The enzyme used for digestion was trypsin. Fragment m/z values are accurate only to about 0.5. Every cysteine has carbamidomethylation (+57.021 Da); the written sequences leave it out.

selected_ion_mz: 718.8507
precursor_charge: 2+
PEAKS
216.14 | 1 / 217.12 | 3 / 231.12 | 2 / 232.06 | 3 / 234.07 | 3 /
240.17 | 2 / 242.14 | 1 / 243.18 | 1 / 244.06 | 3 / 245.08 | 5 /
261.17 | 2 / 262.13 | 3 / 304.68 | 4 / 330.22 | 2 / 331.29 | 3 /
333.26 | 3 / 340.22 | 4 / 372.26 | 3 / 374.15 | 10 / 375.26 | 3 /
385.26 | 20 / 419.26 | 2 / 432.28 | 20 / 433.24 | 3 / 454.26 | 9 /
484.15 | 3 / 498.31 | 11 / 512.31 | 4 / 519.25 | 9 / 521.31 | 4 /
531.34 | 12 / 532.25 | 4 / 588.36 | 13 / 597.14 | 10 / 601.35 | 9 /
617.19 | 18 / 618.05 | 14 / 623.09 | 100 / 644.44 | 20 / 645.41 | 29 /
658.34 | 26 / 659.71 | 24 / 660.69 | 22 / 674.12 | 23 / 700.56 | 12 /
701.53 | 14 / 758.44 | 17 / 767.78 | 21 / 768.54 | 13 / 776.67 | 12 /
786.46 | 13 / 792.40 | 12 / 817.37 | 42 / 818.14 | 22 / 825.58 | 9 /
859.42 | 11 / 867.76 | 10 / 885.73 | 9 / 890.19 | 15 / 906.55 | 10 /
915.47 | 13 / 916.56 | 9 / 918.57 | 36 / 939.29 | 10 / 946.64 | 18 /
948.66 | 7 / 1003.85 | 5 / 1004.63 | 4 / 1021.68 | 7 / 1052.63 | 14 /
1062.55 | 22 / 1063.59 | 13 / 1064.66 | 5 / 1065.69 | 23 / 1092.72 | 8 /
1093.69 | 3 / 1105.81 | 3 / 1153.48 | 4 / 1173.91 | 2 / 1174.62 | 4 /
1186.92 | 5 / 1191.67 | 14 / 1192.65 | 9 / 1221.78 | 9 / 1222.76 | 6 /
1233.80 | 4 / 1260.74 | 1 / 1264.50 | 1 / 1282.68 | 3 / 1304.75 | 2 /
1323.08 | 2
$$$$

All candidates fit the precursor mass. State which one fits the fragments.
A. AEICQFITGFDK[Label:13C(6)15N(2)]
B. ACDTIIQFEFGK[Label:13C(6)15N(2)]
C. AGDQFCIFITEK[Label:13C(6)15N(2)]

C, namely AGDQFCIFITEK[Label:13C(6)15N(2)].

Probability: 99%
Marked peaks:
mz,ion
216.14,a_3
244.06,b_3
372.26,b_4
385.26,y_3
498.31,y_4
519.25,b_5
645.41,y_5
758.44,y_6
792.40,b_7
918.57,y_7
1052.63,b_9
1065.69,y_8
1153.48,b_10
1282.68,b_11